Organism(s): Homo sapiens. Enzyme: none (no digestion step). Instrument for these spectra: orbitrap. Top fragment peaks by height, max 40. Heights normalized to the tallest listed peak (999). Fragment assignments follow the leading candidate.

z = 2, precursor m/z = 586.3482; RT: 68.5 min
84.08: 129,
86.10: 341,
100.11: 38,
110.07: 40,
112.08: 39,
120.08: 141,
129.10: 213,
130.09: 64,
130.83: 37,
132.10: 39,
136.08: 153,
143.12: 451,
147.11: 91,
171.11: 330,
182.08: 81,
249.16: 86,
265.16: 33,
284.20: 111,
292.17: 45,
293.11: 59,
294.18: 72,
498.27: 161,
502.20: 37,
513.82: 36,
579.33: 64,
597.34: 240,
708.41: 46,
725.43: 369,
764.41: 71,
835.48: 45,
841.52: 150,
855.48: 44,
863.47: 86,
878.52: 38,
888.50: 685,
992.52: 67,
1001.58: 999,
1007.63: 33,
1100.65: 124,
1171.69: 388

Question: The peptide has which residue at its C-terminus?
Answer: K = lysine.

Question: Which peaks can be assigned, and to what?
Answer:
147.11 → y1 +K
294.18 → y2 +F
498.27 → y4 +GF
597.34 → y5 +V
725.43 → y6 +K
888.50 → y7 +Y
1001.58 → y8 +L
1100.65 → y9 +V
171.11 → b2 +AV
284.20 → b3 +L
878.52 → b8
129.10 → y1-H2O
130.09 → y1-NH3
708.41 → y6-NH3
143.12 → a2
1171.69 → p
292.17 → internal YK
84.08 → imm(K-NH3)
86.10 → imm(L/I)
120.08 → imm(F)
136.08 → imm(Y)

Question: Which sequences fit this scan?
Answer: AVLYKVGFFK
Reliability: almost certain
Close rivals: none

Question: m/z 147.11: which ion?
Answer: The identity of the m/z 147.11 peak is y1: the last residue (K), charge 1+.

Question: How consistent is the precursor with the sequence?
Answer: By calculation the m/z is 586.3473, which means an error of +1.5 ppm.

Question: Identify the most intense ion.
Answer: m/z 1001.58 is labelled y8, which refers to the last 8 residues (LYKVGFFK), charge 1+.

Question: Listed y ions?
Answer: y1, y2, y4, y5, y6, y7, y8 and y9.